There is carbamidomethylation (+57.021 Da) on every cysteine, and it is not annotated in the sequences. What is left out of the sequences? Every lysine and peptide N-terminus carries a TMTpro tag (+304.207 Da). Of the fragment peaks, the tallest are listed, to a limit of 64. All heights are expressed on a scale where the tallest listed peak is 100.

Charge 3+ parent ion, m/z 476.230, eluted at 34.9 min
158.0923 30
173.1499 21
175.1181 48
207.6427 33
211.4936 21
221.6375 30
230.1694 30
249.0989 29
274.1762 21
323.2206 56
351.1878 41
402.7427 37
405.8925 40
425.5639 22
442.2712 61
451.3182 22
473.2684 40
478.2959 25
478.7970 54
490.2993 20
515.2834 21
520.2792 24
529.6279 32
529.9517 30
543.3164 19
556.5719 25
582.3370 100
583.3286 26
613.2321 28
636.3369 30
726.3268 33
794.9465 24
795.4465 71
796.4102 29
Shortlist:
1) HMQLYCDR, 0.95
PTMs: only the fixed ones
Elemental formula: C54[13C]7H96N16[15N]2O17S2
Calculated monoisotopic mass: 1425.6818 Da
Matched intensity: 23%
Bonds covered: 4 of 7
Order taken from the database: M2-Q3, Y5-D7
Fragment matches: 158.0923: y1-NH3, 175.1181: y1, 221.6375: b1(2+), 351.1878: b3(2+), 442.2712: b1, 613.2321: y4, 726.3268: y5

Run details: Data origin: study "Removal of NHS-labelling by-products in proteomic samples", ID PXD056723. Organisms in this study: Homo sapiens and Bos taurus. Recorded for this sample: strain: Expi293; material: cell line tryptic peptides; treatment: Tris quench. Proteolysis: trypsin. Instrument = Orbitrap Ascend; fragmentation = HCD.